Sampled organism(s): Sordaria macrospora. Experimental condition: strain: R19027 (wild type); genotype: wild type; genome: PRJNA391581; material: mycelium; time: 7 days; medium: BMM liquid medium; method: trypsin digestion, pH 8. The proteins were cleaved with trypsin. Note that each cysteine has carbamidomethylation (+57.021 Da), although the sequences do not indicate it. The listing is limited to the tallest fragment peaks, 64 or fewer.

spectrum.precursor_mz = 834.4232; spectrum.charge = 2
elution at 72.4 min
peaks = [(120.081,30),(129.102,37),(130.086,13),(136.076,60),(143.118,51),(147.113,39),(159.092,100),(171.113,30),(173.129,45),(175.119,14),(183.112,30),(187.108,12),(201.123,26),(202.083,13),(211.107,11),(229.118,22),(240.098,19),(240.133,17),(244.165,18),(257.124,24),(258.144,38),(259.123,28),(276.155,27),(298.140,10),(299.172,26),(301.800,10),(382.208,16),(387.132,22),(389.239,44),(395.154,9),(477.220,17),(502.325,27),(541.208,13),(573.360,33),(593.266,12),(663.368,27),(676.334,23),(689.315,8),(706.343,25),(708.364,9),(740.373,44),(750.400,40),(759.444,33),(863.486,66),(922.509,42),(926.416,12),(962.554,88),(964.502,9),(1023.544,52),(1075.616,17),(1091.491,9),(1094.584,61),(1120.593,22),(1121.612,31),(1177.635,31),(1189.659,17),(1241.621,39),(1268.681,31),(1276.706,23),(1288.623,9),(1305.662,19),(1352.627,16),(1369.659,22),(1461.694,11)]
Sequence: AVQQM(ox)ATYWAILEK (near certain)
Calculated monoisotopic mass: 1666.8389 Da | Share of listed intensity explained: 47% | Cleavages seen: 12 of 13 | Protein match: Protein PBDC1 homolog (SMACR_08614, A0A8S8ZHK7) | Protein positions: 30-43 | Taxon: Sordaria macrospora | Measured neutral mass: 1666.832 Da | Order not shown by the fragments: A1-V2
Peak annotations: 147.113 = y1, 276.155 = y2, 389.239 = y3, 502.325 = y4, 573.360 = y5, 759.444 = y6, 922.509 = y7, 1023.544 = y8, 1094.584 = y9, 1241.621 = y10, 171.113 = b2, 299.172 = b3, 129.102 = y1-H2O, 130.086 = y1-NH3, 258.144 = y2-H2O, 676.334 = y11-H2O^2+, 740.373 = y12-H2O^2+, 143.118 = a2, 257.124 = internal QQ, 136.076 = immonium Y, 159.092 = immonium W
Apparently also in the isolation window: DLYSNIVLSGGSTLTK [z=2] - 229.118 = b2, 663.368 = y7, 706.343 = b6, 750.400 = y8, 863.486 = y9, 962.554 = y10, 1276.706 = y13